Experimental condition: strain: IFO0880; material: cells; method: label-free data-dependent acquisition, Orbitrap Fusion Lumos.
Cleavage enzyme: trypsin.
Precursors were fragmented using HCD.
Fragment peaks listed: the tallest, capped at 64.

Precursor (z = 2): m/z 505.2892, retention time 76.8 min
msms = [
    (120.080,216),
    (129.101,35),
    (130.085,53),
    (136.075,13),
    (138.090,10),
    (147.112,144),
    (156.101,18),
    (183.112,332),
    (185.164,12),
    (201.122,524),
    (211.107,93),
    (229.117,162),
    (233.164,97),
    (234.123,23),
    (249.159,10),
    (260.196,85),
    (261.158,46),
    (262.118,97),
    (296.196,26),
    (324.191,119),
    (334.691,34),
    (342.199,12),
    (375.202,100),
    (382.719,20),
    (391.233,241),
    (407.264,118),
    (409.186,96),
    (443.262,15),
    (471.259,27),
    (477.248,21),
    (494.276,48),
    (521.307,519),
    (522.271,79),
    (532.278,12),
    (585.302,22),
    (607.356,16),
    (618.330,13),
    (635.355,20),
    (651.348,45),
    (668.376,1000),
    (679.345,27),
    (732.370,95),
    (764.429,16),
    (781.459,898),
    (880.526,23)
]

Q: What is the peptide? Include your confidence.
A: EVLFNFIK
Certainty: 0.99
Other possibilities: nothing close

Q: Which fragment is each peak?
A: [(147.112, "y1"), (260.196, "y2"), (407.264, "y3"), (521.307, "y4"), (261.158, "y4^2"), (668.376, "y5"), (334.691, "y5^2"), (781.459, "y6"), (391.233, "y6^2"), (880.526, "y7"), (229.117, "b2"), (342.199, "b3"), (129.101, "y1-H2O"), (130.085, "y1-NH3"), (651.348, "y5-NH3"), (764.429, "y6-NH3"), (382.719, "y6-NH3^2"), (211.107, "b2-H2O"), (324.191, "b3-H2O"), (471.259, "b4-H2O"), (585.302, "b5-H2O"), (732.370, "b6-H2O"), (201.122, "a2"), (234.123, "int(FN-CO)"), (262.118, "int(FN)"), (375.202, "int(LFN)"), (409.186, "int(FNF)"), (522.271, "int(LFNF)"), (120.080, "imm F")]

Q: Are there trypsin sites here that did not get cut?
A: No missed cleavages.

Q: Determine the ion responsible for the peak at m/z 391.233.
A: m/z 391.233 is labelled y6^2, which refers to the last 6 residues (LFNFIK), charge 2+.